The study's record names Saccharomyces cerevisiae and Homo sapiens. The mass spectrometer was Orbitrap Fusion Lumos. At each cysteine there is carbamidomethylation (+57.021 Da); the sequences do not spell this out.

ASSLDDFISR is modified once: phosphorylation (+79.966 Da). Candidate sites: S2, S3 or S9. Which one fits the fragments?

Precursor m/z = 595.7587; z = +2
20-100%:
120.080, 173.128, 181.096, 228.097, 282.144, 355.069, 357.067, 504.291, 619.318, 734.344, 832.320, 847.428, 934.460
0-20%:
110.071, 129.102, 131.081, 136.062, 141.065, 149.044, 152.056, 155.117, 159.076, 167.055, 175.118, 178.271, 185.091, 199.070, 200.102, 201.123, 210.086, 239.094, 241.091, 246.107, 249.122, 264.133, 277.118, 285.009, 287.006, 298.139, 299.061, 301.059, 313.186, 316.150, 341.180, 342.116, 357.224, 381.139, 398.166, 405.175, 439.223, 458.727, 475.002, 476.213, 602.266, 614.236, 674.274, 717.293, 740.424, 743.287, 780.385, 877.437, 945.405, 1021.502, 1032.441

Site: S9. Peptide: ASSLDDFIS[+79.9663]R. y2 at 342.116, y5 at 717.293 and y6 at 832.320 can be matched with the modification on S9, but not with it on S3. Checked against b2 at 159.076, y5 at 717.293 and y6 at 832.320: S9 fits, no fit for S2.

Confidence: 0.99
Fragment assignments: y6-H3PO4 (734.344), y8-H3PO4 (934.460), y5-H3PO4 (619.318), y4-H3PO4 (504.291), y7-H3PO4 (847.428), b3-H2O (228.097), internal SL-CO (173.128), imm. F (120.080), y6 (832.320), y3-H3PO4 (357.224), internal SL (201.123), b2 (159.076), a2 (131.081), y5 (717.293), y8 (1032.441), y1 (175.118), y2 (342.116), y7 (945.405), b4-H2O (341.180), internal SLD-H2O (298.139), y4 (602.266), b3 (246.107), b2-H2O (141.065), internal SLD (316.150)